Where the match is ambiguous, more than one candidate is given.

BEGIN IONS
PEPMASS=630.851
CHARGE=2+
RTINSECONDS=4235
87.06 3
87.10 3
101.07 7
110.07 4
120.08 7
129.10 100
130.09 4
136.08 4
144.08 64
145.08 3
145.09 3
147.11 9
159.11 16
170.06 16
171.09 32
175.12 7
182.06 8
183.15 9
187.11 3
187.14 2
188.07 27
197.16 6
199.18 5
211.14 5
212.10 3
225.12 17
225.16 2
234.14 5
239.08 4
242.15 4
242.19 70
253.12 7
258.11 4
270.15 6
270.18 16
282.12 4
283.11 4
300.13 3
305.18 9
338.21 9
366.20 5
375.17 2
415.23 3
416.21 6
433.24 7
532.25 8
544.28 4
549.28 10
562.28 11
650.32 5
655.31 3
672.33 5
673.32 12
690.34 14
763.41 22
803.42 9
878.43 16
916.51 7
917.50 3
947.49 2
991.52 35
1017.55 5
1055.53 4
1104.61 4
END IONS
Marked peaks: 87.06: imm(N); 129.10: a1; 136.08: imm(Y); 175.12: y1; 212.10: int PN; 242.19: a2; 270.18: b2; 375.17: int PNY; 532.25: y4-17; 549.28: y4; 650.32: y5; 763.41: y6; 878.43: y7; 991.52: y8; 1104.61: y9
What it could be:
- [+57.0215]-VILDLTPNYR (prob. 0.85)
Modifications: carbamidomethylation on the N-terminus
Monoisotopic mass: 1259.6874 Da
Share of listed intensity explained: 43%
Bond coverage: 7 of 9
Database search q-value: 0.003
Source protein: Amino acid transporter heavy chain SLC3A2 (SLC3A2, P08195)
Location: 304-313
Species: Homo sapiens
Residues the ladder does not order: P7-Y9

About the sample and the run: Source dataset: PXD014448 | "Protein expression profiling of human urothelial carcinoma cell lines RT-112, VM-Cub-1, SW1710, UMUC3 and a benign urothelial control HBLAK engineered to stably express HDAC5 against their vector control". Origin (species): Homo sapiens. The study examines how stable lentiviral overexpression of HDAC5 changes the proteome of four urothelial carcinoma cell lines (RT112, VM-Cub-1, SW1710, UM-UC-3), each compared with its vector-only control. A benign immortalized urothelial cell line (HBLAK) with vector only was included as a non-cancerous reference. Sample conditions: strain: HBLAK; material: cultured cells; genotype: empty vector control; health: benign urothelial; medium: CnT-Prime epithelial culture medium. Peptides were produced with trypsin as the protease. The peptide ions were fragmented by HCD; the mass spectrometer was Q Exactive.